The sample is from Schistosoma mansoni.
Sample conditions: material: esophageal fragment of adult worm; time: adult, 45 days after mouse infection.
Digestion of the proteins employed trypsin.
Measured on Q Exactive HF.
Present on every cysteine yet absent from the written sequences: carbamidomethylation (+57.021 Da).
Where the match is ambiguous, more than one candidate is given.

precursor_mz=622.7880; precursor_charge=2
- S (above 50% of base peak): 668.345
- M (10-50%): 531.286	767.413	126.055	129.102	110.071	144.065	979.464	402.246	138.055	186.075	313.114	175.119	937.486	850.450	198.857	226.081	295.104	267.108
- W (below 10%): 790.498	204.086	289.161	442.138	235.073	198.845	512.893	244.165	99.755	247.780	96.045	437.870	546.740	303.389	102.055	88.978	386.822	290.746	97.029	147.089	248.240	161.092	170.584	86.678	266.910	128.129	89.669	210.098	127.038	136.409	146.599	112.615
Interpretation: ENSM[+15.9949]VHELNR
Confidence: 99%
Alternatives: n/a
Modifications: oxidation on M4; Molecular formula: C49H81N17O19S; Calculated mass: 1243.5615 Da; Share of listed intensity explained: 51%; Species: Schistosoma mansoni; Residues the ladder does not order: E1-M4
Ion assignments: y5 668.345; y4 531.286; y6 767.413; imm. H 110.071; y3 402.246; b3-H2O 313.114; y1 175.119; y8-CH4SO 937.486; y7-CH4SO 850.450; b2-H2O 226.081; int. HE 267.108; y2 289.161; int. SM[+15.9949] 235.073; a1 102.055